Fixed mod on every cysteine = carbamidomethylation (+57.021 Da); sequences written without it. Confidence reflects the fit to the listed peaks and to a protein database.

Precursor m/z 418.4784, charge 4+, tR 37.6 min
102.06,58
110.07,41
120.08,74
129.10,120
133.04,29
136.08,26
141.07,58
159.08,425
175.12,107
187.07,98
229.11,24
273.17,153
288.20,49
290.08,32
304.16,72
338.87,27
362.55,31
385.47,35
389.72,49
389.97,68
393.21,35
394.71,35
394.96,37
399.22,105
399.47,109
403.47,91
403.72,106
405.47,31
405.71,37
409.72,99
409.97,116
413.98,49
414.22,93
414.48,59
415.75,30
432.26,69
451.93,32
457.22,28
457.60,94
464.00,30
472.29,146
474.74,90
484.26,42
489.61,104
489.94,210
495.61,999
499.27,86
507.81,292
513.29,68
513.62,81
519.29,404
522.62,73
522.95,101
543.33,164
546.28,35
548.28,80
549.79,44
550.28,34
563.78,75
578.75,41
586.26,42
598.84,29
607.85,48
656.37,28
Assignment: DANREAALREIKER
Confidence in the match: confident, 99%
PTMs: none | Formula: C68H119N25O24 | Mass error: -0.9 ppm | Explained intensity: 61% | Bonds covered: 12 of 13 | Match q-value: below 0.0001 | Precursor neutral mass: 1669.884 Da | Residues whose order the peaks leave open: R9-E10
Fragment annotation: 175.12: y1 | 304.16: y2 | 432.26: y3 | 273.17: y4 2+ | 415.75: y6 2+ | 472.29: y7 2+ | 507.81: y8 2+ | 338.87: y8 3+ | 543.33: y9 2+ | 362.55: y9 3+ | 607.85: y10 2+ | 457.60: y11 3+ | 495.61: y12 3+ | 519.29: y13 3+ | 389.72: y13 4+ | 187.07: b2 | 457.22: b4 | 229.11: b4 2+ | 586.26: b5 | 563.78: b10 2+ | 656.37: y5-H2O | 598.84: y10-H2O 2+ | 159.08: a2 | 413.98: p-H2O 4+ | 414.22: p-NH3 4+ | 102.06: E immonium | 389.97: y13 4+ isotope | 414.48: p-NH3 4+ isotope

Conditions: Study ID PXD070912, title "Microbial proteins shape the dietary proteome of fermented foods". Sample details: material: tempeh; extract: SDS lysate, S-Trap tryptic peptides. Digestion: trypsin. These are HCD spectra acquired on Orbitrap Exploris 480.